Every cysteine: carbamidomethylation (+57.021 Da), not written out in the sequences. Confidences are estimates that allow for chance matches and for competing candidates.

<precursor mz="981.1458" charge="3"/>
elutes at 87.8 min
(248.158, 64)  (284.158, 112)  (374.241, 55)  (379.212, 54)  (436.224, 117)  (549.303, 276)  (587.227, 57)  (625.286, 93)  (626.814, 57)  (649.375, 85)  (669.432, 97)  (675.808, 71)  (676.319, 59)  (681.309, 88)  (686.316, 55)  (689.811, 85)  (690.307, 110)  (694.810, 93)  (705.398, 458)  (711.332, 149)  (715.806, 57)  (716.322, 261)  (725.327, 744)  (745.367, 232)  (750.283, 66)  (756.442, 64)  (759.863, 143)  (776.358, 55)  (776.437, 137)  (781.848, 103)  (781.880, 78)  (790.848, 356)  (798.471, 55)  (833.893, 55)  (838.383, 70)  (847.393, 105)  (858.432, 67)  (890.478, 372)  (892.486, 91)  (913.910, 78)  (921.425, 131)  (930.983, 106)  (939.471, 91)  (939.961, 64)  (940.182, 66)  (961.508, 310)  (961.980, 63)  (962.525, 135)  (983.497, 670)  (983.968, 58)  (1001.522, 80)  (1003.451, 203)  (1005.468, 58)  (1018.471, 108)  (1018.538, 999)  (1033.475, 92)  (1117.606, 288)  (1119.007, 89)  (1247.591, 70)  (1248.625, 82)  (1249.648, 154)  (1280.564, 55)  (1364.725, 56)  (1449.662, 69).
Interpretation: TTVFGMTGHAPDYAMLMVGANAGVIGMTK (prob. 0.99)
Mods: none
Chemical formula: C128H205N33O38S4
Precursor mass error: +5.1 ppm
Bond coverage: 14 of 28
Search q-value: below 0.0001
Observed mass: 2940.416 Da
Stretches of unproven order: T1-A10, P11-Y13, G23-V24, G26-M27, T28-K29
Interpreted peaks:
(248.158, 64)(y2)  (284.158, 112)(b3-H2O)  (374.241, 55)(?)  (379.212, 54)(?)  (436.224, 117)(y4)  (549.303, 276)(y5)  (587.227, 57)(?)  (625.286, 93)(?)  (626.814, 57)(?)  (649.375, 85)(?)  (669.432, 97)(?)  (675.808, 71)(?)  (676.319, 59)(?)  (681.309, 88)(?)  (686.316, 55)(?)  (689.811, 85)(b13^2+)  (690.307, 110)(b13^2+ isotope)  (694.810, 93)(?)  (705.398, 458)(y7)  (711.332, 149)(?)  (715.806, 57)(?)  (716.322, 261)(b14-H2O^2+)  (725.327, 744)(b14^2+)  (745.367, 232)(?)  (750.283, 66)(?)  (756.442, 64)(?)  (759.863, 143)(?)  (776.358, 55)(?)  (776.437, 137)(y8)  (781.848, 103)(b15-H2O^2+)  (781.880, 78)(?)  (790.848, 356)(b15^2+)  (798.471, 55)(?)  (833.893, 55)(?)  (838.383, 70)(b16-H2O^2+)  (847.393, 105)(b16^2+)  (858.432, 67)(?)  (890.478, 372)(y9)  (892.486, 91)(?)  (913.910, 78)(?)  (921.425, 131)(?)  (930.983, 106)(?)  (939.471, 91)(?)  (939.961, 64)(?)  (940.182, 66)(?)  (961.508, 310)(y10)  (961.980, 63)(?)  (962.525, 135)(?)  (983.497, 670)(?)  (983.968, 58)(?)  (1001.522, 80)(y11-NH3)  (1003.451, 203)(b10)  (1005.468, 58)(?)  (1018.471, 108)(?)  (1018.538, 999)(y11)  (1033.475, 92)(?)  (1117.606, 288)(y12)  (1119.007, 89)(b22^2+)  (1247.591, 70)(?)  (1248.625, 82)(y13)  (1249.648, 154)(?)  (1280.564, 55)(?)  (1364.725, 56)(?)  (1449.662, 69)(b14).

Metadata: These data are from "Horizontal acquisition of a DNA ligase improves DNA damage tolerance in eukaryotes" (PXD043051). The sample was obtained from Adineta vaga. Proteins were cut into peptides with trypsin. Spectrometer: timsTOF Pro.